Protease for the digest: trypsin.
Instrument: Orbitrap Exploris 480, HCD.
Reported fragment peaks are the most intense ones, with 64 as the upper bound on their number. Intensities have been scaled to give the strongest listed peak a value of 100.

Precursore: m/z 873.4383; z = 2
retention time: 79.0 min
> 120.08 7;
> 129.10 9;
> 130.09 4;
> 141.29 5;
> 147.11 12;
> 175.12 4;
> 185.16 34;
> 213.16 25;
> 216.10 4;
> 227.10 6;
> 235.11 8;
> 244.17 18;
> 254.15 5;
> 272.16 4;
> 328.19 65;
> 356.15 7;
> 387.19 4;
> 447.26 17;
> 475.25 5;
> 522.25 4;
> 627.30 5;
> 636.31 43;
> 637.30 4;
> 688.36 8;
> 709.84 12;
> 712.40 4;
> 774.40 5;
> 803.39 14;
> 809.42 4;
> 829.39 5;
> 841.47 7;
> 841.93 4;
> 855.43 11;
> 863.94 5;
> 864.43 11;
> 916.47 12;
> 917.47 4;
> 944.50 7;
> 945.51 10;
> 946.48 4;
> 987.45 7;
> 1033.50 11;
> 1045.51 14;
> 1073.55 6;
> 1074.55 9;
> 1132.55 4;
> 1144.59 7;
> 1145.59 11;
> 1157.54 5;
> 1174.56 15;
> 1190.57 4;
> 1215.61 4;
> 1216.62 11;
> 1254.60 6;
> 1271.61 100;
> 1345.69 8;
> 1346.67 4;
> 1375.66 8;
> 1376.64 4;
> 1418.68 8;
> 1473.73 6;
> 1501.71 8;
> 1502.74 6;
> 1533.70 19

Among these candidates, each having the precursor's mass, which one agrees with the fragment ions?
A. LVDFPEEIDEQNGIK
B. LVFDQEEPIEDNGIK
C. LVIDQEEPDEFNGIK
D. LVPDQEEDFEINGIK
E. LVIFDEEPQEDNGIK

Which one? A, LVDFPEEIDEQNGIK. A count of matched b and y ions gives 14 for A, 6 for B, 3 for C, 3 for D and 4 for E.

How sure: probable, 90%
What each peak is:
- y1, 147.11
- y6, 688.36
- y7, 803.39
- y8, 916.47
- y9, 1045.51
- y10, 1174.56
- y11, 1271.61
- y11 2+, 636.31
- y12, 1418.68
- y12 2+, 709.84
- y13, 1533.70
- b2, 213.16
- b3, 328.19
- b4, 475.25
- y1-H2O, 129.10
- y1-NH3, 130.09
- y10-NH3, 1157.54
- y11-H2O 2+, 627.30
- a2, 185.16
- a4, 447.26
- precursor-H2O 2+, 864.43
- PE internal, 227.10
- PEE internal, 356.15
- immonium F, 120.08